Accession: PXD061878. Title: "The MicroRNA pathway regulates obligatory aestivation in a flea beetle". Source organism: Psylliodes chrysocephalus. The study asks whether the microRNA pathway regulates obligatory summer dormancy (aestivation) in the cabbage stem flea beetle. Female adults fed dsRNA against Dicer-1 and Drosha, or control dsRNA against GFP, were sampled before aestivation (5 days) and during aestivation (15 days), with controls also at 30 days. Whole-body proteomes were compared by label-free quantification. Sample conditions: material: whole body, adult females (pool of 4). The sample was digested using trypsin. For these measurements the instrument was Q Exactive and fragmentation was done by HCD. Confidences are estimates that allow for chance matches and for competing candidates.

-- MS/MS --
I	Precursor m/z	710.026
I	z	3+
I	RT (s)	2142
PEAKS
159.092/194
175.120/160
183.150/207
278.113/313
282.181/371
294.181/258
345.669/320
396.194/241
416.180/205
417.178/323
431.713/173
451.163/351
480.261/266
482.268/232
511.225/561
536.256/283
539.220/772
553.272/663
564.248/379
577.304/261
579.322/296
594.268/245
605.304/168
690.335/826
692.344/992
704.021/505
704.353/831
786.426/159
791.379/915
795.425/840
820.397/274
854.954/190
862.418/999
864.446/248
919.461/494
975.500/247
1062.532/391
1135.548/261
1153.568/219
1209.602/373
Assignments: 175.120 [y1] | 278.113 [internal NY] | 282.181 [internal PIA] | 345.669 [y5^2+] | 396.194 [y6^2+] | 431.713 [y7^2+] | 511.225 [a5] | 539.220 [b5] | 553.272 [y4] | 605.304 [y10^2+] | 690.335 [y5] | 704.021 [precursor-H2O^3+] | 704.353 [precursor-NH3^3+] | 786.426 [y14-H2O^2+] | 791.379 [y6] | 795.425 [y14^2+] | 820.397 [b8] | 854.954 [y15-H2O^2+] | 862.418 [y7] | 919.461 [b9] | 975.500 [y8] | 1062.532 [y9] | 1135.548 [b11-H2O] | 1153.568 [b11] | 1209.602 [y10]
Shortlist:
  GSEQHPIAVFSLATHTNYR, confident
Mods: none; Formula: C94H142N28O29; Theoretical neutral mass: 2127.0498 Da; Share of listed intensity explained: 70%; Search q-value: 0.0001; From protein: Single-stranded DNA-binding protein, mitochondrial (PSYICH_LOCUS11208, A0A9P0CZ84); Position in protein: 82-100; Taxon: Psylliodes chrysocephalus; Order not shown by the fragments: G1-H5, P6-A8, T16-Y18